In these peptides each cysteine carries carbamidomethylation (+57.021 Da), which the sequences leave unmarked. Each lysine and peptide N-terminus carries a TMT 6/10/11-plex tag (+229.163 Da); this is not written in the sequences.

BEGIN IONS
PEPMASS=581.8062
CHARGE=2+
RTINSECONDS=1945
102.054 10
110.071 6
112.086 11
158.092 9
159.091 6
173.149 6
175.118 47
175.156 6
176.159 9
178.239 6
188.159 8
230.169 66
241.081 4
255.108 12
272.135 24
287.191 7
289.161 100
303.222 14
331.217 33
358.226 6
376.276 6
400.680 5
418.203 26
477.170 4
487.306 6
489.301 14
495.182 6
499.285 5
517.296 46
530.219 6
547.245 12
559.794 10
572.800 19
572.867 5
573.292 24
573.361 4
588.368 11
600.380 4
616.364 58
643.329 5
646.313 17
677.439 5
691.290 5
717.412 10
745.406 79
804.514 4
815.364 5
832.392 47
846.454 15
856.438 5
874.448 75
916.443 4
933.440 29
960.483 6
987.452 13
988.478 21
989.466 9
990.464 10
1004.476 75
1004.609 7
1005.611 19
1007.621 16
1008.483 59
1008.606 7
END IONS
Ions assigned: E immonium 102.054, R-NH3 immonium 112.086, y1-NH3 158.092, W immonium 159.091, y1 175.118, intact tag 230.169, y2-NH3 272.135, y2 289.161, a1 303.222, b1 331.217, y3 418.203, a2 489.301, b2-H2O 499.285, b2 517.296, y4-NH3 530.219, y4 547.245, p-H2O++ 572.800, p-NH3++ 573.292, a3 588.368, b3 616.364, y5 646.313, a4 717.412, b4 745.406, y6-NH3 815.364, y6 832.392, a5 846.454, b5-H2O 856.438, b5 874.448
Best hit: TWVEENR
Assignment confidence: 0.99
Calculated mass: 1161.5981 Da; Intensity explained: 66%

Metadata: Organism: Felis catus. Sample conditions: material: kidney cortex. The proteins underwent trypsin digestion. Source instrument: Orbitrap Fusion Lumos.